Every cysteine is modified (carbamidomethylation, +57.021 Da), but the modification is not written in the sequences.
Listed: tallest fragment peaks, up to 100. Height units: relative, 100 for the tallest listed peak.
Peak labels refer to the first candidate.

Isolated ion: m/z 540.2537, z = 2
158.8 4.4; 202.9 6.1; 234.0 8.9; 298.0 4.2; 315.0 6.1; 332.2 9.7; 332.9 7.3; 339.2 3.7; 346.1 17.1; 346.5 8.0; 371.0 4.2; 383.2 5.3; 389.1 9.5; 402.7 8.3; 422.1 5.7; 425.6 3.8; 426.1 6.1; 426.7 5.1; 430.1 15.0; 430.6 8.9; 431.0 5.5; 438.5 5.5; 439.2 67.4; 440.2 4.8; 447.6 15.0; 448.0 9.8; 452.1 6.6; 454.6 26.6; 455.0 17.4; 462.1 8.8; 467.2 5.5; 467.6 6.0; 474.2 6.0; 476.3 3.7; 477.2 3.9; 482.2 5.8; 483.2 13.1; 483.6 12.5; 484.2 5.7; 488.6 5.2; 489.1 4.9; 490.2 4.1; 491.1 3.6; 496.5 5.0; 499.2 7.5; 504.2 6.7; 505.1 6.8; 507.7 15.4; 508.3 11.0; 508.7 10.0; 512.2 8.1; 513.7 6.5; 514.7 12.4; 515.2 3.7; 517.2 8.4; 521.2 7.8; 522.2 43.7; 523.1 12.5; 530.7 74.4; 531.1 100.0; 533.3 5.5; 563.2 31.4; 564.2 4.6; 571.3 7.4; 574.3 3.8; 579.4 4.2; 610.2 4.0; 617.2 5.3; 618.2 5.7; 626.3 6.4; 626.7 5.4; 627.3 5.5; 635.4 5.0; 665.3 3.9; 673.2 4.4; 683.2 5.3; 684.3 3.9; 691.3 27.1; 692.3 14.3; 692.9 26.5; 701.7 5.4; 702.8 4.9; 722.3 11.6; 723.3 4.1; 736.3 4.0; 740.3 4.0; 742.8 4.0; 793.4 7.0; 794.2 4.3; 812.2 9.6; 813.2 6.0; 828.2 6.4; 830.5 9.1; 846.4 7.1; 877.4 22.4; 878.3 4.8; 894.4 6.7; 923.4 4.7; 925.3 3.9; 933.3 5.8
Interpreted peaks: [(234.0, "y2"), (462.1, "y4"), (563.2, "y5"), (691.3, "y6"), (346.1, "y6++"), (877.4, "y7"), (439.2, "y7++"), (389.1, "b3"), (517.2, "b4"), (618.2, "b5"), (846.4, "b7"), (933.3, "b8"), (499.2, "b4-H2O"), (531.1, "parent-H2O++"), (564.2, "y5 isotope"), (692.3, "y6 isotope"), (878.3, "y7 isotope")]
Top hit: SDWQTEVSK [confident]
Mods: none
Mass error: -0.2 ppm
Bonds covered: 6 of 8
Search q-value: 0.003
Precursor neutral mass: 1078.493 Da
Cleavage: one end was not made by the enzyme
Residues the ladder does not order: S1-D2, E6-V7

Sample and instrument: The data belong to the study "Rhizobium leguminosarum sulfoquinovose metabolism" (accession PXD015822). Taxon: Rhizobium cf. leguminosarum. The sample: material: whole cell lysate; treatment: sulfoquinovose. Enzymatic digestion was performed using trypsin. The fragmentation method was CID, and the measurements were made on LTQ Orbitrap Elite. Fragment m/z values are accurate only to about 0.5.